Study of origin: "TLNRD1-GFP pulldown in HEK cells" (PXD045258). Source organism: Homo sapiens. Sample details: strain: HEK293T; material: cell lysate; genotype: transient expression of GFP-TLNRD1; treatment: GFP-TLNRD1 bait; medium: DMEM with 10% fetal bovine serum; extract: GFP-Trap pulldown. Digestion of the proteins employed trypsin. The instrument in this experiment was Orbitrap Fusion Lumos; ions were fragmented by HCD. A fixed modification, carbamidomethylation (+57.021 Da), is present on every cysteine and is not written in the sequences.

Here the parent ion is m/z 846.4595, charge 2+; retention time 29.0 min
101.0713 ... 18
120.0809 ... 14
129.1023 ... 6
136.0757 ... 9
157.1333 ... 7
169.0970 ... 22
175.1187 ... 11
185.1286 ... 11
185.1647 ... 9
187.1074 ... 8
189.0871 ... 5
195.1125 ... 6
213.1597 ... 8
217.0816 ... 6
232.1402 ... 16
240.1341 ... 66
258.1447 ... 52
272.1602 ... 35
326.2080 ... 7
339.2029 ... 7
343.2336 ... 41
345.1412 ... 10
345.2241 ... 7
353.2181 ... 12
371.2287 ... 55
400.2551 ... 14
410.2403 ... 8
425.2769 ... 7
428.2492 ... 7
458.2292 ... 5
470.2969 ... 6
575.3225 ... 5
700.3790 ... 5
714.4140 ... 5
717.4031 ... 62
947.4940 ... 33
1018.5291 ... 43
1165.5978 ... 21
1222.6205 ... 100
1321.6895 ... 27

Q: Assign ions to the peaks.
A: imm(Q) = 101.07; imm(F) = 120.08; AL-28 internal = 157.13; b2-18 = 169.10; y1 = 175.12; AL internal = 185.13; LV-28 internal = 185.16; b2 = 187.11; LV internal = 213.16; y2 = 232.14; b3-18 = 240.13; b3 = 258.14; SAL internal = 272.16; a4 = 343.23; y3 = 345.22; b4-18 = 353.22; b4 = 371.23; b5 = 470.30; y6-17 = 700.38; y6 = 717.40; y8 = 947.49; y9 = 1018.53; y10 = 1165.60; y11 = 1222.62; y12 = 1321.69

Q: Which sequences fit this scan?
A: VSALVGFATEPQFLGR
Confidence: high, 99%

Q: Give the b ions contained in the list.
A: b2, b3, b4 and b5.